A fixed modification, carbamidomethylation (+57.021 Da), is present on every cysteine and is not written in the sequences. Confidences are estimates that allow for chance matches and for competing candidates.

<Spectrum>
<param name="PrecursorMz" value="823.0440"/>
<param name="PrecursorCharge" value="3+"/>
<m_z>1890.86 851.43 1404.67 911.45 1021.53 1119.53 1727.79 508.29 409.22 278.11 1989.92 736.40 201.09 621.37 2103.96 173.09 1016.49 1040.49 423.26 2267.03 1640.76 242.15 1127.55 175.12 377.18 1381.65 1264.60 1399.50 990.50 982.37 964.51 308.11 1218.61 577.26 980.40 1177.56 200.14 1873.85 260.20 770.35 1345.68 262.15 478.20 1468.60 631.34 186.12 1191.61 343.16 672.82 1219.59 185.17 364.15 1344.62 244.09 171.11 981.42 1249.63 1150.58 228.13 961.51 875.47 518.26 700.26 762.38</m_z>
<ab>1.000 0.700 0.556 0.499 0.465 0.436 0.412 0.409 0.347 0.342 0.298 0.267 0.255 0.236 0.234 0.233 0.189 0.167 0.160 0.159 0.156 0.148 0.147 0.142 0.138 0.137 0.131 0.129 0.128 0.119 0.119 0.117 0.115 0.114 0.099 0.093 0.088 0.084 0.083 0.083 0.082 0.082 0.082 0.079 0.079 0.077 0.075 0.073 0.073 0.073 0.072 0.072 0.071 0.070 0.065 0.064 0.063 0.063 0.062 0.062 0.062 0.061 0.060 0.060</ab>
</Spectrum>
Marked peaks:
260.20: y2 +LK
423.26: y3 +Y
911.45: y7
1040.49: y8 +E
1177.56: y9 +H
770.35: y12(2+) +FQS
1640.76: y13 +T
1727.79: y14 +S
1890.86: y15 +Y
1989.92: y16 +V
2103.96: y17 +N
2267.03: y18 +Y
201.09: b2 +AE
364.15: b3 +Y
478.20: b4 +N
577.26: b5 +V
1873.85: y15-17
173.09: a2
377.18: YNV internal
Peptide matches: {"AEYNVYSTFQSHEPEFDYLK": "firm, 99%"}
Bonds covered: 12 of 19
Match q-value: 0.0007
From protein: Serine/threonine-protein phosphatase 2A 55 kDa regulatory subunit B (ppp2r2aa, X1WDS4)
Position in protein: 68-87
Precursor neutral mass: 2466.110 Da
Stretches of unproven order: A1-E2, F9-S11, P14-D17, L19-K20

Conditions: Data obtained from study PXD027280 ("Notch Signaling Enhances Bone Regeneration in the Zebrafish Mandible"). Organism(s): Danio rerio. Sample conditions: material: regenerating mandible tissue. The protein sample was treated with trypsin for digestion. Which instrument? Q Exactive HF. Processing: isotope clusters collapsed and converted to charge 1; other peaks left as measured.